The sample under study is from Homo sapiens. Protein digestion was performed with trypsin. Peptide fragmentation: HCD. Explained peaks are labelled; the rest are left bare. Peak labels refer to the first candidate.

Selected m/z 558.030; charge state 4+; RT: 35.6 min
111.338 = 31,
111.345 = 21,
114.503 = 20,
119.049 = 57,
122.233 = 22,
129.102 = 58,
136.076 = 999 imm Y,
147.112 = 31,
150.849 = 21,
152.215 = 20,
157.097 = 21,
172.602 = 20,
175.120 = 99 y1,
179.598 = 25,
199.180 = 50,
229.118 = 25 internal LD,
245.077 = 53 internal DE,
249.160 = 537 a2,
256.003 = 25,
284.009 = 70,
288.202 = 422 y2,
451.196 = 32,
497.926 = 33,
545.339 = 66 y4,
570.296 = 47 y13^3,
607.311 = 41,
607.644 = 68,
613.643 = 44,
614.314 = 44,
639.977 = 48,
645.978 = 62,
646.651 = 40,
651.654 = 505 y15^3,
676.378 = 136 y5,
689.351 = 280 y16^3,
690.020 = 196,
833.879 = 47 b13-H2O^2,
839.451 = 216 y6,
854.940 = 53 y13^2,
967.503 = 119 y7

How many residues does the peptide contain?
Length: 17 residues.

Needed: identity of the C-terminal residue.
R (arginine).

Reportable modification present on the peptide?
No, none.

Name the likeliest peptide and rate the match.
{"YLDEAEREKQQYMKELR": "99%"}

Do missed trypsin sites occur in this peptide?
Cleavage did not occur after R7, K9 and K14; the total is 3.

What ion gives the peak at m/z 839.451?
The peak at m/z 839.451 comes from y6, that is, the last 6 residues (YMKELR), charge 1+.

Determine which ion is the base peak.
The peak at m/z 136.076 is the ion imm Y, which here means the immonium ion of tyrosine.

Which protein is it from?
SWI/SNF-related matrix-associated actin-dependent regulator of chromatin subfamily E member 1-related (HMG20B, Q9P0W2), residues 119 to 135.